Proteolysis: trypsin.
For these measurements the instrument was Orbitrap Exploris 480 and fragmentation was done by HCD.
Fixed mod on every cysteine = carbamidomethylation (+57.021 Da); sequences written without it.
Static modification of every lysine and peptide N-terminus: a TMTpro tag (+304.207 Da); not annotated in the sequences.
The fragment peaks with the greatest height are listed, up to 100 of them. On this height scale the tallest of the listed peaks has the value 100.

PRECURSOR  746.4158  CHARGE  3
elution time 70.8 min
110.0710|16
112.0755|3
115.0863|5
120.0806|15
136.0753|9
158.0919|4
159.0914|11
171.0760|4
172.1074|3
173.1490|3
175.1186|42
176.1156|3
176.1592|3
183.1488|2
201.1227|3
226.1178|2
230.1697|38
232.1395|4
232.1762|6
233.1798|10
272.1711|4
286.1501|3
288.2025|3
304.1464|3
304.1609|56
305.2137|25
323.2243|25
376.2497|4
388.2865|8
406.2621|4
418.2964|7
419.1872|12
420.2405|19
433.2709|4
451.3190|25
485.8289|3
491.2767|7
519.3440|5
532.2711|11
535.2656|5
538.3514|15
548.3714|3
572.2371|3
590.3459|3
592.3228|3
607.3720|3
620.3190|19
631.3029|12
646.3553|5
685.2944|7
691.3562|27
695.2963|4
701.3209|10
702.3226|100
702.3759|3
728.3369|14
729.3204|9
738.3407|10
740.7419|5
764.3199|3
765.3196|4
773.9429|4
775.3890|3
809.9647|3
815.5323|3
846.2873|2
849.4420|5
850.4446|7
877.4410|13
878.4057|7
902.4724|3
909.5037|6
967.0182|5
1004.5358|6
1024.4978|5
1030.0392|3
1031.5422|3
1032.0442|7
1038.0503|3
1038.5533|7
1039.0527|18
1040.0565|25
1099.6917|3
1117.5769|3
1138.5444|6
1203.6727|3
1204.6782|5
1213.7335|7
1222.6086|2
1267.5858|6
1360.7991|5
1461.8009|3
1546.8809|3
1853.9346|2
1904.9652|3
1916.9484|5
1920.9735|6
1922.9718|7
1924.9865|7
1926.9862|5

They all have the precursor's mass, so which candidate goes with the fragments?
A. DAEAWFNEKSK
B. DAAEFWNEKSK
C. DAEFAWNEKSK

A = DAEAWFNEKSK.

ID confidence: very strong, 99%
Explained peaks: 120.08 -> imm. F | 159.09 -> imm. W | 305.21 -> cleaved tag | 420.24 -> b1 | 451.32 -> y1 | 485.83 -> y3 2+ | 491.28 -> b2 | 538.35 -> y2 | 592.32 -> a3 | 607.37 -> y5 2+ | 620.32 -> b3 | 691.36 -> b4 | 740.74 -> prec-NH3 3+ | 773.94 -> y7 2+ | 849.44 -> a5 | 850.44 -> b9 2+ | 877.44 -> b5 | 909.50 -> y10 2+ | 1024.50 -> b6 | 1099.69 -> y4 | 1138.54 -> b7 | 1213.73 -> y5 | 1267.59 -> b8 | 1360.80 -> y6 | 1546.88 -> y7